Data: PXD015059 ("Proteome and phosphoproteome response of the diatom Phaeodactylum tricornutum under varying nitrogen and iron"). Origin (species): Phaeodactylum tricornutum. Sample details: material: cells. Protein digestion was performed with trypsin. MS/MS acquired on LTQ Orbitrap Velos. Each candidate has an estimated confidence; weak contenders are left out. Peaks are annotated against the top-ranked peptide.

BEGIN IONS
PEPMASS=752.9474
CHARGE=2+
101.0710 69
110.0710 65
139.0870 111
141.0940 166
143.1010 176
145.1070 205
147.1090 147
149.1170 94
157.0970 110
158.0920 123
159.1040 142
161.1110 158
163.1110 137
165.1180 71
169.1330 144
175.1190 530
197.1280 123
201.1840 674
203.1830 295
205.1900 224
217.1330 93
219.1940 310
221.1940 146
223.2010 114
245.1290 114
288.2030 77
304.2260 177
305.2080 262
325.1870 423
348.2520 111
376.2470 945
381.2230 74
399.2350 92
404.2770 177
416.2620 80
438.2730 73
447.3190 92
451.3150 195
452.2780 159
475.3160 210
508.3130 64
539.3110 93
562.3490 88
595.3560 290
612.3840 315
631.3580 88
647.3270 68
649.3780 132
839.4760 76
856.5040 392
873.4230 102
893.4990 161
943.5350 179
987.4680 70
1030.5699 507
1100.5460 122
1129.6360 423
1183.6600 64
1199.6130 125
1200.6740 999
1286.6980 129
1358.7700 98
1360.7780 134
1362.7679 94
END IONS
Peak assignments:
- y1, 175.1190
- y2, 288.2030
- y3, 416.2620
- y5, 612.3840
- y7, 856.5040
- y8, 943.5350
- y9, 1030.5699
- y10, 1129.6360
- b1, 376.2470
- b2, 475.3160
- b3, 562.3490
- b4, 649.3780
- b6, 893.4990
- y1-NH3, 158.0920
- y3-NH3, 399.2350
- y5-NH3, 595.3560
- y7-NH3, 839.4760
- a1, 348.2520
- a2, 447.3190
- int. PV-CO, 169.1330
- int. PV, 197.1280
- int. PF-CO, 217.1330
- int. PF, 245.1290
- int. PVQ, 325.1870
- int. PVQI, 438.2730
- imm Q, 101.0710
Ranked matches: {"[iTRAQ8plex]-AVSSPFPVQIR": "99%"}
Precursor mass error: +5.7 ppm
Share of listed intensity explained: 47%
Cleavages seen: 8 of 10
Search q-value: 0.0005